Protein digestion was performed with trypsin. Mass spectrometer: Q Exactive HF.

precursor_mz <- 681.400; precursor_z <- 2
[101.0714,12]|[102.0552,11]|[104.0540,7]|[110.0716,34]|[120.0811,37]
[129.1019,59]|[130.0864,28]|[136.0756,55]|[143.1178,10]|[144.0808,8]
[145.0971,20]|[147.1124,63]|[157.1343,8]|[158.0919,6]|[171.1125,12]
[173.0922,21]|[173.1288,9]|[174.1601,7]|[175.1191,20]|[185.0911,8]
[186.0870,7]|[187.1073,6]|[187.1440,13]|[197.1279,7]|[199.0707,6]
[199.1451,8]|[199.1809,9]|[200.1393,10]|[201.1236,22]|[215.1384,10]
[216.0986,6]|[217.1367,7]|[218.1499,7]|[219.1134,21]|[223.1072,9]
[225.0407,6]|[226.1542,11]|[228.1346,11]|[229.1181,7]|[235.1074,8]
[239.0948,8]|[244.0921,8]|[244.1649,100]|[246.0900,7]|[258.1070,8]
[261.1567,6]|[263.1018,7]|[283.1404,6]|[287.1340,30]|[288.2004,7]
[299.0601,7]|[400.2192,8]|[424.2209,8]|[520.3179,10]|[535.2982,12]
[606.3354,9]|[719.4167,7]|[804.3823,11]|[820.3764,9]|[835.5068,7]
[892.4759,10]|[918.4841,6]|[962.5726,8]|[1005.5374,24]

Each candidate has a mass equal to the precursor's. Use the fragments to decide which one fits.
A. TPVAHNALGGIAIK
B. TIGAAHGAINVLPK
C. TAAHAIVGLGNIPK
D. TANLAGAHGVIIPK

D, namely TANLAGAHGVIIPK. b and y ions matched: 2 for A, 4 for B, 4 for C and 8 for D.

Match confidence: confident
Ion assignments: 147.11 = y1, 244.16 = y2, 962.57 = y10, 173.09 = b2, 287.13 = b3, 400.22 = b4, 892.48 = b10, 1005.54 = b11, 129.10 = y1-H2O, 130.09 = y1-NH3, 226.15 = y2-H2O, 145.10 = a2, 110.07 = imm. H